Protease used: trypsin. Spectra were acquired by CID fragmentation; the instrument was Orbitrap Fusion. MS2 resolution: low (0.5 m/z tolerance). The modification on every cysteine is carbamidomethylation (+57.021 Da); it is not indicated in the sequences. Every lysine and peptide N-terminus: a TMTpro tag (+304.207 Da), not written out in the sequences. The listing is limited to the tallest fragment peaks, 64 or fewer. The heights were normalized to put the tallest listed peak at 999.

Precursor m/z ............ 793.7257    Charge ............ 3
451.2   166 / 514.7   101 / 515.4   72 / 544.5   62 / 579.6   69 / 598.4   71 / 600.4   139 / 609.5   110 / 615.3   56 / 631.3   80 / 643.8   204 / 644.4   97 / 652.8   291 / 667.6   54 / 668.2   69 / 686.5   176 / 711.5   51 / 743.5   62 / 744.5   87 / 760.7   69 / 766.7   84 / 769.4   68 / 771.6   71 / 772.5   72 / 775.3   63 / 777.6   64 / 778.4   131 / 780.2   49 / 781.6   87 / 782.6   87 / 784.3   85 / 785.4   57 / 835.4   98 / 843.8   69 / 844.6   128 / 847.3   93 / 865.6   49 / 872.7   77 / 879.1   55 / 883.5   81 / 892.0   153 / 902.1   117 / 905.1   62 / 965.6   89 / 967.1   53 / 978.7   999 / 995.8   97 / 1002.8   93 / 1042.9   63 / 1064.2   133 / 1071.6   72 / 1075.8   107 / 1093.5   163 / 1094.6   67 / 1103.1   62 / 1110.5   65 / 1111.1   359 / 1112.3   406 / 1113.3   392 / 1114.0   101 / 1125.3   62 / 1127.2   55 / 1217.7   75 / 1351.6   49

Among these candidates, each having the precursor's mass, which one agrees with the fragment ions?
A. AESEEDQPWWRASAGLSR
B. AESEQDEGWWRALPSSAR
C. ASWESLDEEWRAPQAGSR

The peptide is ASWESLDEEWRAPQAGSR (C).

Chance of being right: 99%
Marked peaks: 615.3 y6+ | 686.5 y7+ | 514.7 y9++ | 579.6 y10++ | 643.8 y11++ | 1002.8 y17++ | 778.4 b4+ | 865.6 b5+ | 978.7 b6+ | 1093.5 b7+ | 1351.6 b9+ | 769.4 b10++ | 995.8 b14++ | 1103.1 b17++ | 598.4 y6-NH3+ | 667.6 b9-H2O++ | 847.3 b11++ or b5-H2O+ | 1094.6 b7+ iso1